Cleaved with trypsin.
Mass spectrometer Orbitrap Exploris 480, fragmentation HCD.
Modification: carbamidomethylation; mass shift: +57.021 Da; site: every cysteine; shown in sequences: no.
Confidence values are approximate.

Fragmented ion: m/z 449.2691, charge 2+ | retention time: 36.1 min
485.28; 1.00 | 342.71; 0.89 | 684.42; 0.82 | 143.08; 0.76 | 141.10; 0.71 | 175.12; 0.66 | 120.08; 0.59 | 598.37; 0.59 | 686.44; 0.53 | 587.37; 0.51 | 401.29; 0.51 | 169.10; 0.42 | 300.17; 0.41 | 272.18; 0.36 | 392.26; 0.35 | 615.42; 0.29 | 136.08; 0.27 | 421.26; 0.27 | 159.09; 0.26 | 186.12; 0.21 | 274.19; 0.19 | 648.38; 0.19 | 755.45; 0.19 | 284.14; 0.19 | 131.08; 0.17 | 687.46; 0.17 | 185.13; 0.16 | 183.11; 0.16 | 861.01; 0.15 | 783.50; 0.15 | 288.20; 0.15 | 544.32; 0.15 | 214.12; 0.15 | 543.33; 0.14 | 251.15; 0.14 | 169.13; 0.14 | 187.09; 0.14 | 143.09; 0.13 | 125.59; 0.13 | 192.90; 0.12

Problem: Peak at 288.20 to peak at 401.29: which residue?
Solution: That is a gap of 113.09, so it matches leucine or isoleucine (L/I) (residue mass 113.08).

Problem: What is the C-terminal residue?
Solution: Arginine (R).

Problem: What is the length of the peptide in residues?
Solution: Residues: 8.

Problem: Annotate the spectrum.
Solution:
175.12,y1
288.20,y2
401.29,y3
587.37,y4
684.42,y5
342.71,y5 2+
755.45,y6
143.08,b2
214.12,b3
186.12,a3
159.09,imm W

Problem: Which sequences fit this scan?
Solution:
1. AAAPWILR (confidence 99%)

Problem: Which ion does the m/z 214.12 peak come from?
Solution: The peak at m/z 214.12 comes from b3, that is, the first 3 residues (AAA), charge 1+.

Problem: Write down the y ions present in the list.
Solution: y1, y2, y3, y4, y5 and y6.

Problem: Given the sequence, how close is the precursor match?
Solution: The calculated m/z equals 449.2689; accordingly, the error equals +0.5 ppm.